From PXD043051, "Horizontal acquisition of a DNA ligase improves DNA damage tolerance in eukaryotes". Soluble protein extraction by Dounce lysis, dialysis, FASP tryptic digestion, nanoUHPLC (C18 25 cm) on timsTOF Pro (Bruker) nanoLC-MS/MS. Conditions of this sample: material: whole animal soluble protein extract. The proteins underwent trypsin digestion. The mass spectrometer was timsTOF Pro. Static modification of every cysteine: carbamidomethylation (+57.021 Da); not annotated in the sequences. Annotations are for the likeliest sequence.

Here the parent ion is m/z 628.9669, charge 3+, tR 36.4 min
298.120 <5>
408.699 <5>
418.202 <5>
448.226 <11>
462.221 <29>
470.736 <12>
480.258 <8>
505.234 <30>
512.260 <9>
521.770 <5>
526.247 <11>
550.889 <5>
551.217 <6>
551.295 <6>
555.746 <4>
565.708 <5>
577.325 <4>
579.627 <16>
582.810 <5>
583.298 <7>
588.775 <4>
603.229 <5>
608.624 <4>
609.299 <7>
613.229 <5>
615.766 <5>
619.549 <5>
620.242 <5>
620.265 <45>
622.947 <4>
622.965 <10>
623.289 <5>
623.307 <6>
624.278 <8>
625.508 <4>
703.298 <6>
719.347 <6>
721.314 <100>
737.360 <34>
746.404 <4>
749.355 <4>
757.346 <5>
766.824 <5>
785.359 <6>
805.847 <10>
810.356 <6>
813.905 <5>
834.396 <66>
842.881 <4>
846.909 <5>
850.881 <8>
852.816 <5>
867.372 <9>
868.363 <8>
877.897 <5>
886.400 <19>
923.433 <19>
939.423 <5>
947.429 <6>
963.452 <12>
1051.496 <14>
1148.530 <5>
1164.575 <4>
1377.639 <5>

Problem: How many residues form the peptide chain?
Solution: 16 residues in total.

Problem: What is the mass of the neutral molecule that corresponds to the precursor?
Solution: Evaluating 3 × (m/z − 1.00728) gives 1883.879 Da.

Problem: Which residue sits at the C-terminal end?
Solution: It is arginine (R).

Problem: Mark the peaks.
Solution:
y7-H2O++	408.70
y3	418.20
b8++	462.22
y4	505.23
b9++	526.25
y5-NH3	603.23
b6	609.30
y5	620.27
precursor-H2O+++	622.97
precursor-NH3+++	623.29
y6-H2O	703.30
b7-H2O	719.35
y6	721.31
b7	737.36
y7	834.40
y14++	850.88
y15-NH3++	877.90
y15++	886.40
b8	923.43
b9	1051.50
y9	1148.53
b10	1164.58
y11	1377.64

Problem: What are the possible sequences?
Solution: LADAHTQWQLTDSENR
Probability: 99%

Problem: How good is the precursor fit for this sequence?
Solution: The calculated m/z equals 628.9660; accordingly, the error equals +1.4 ppm.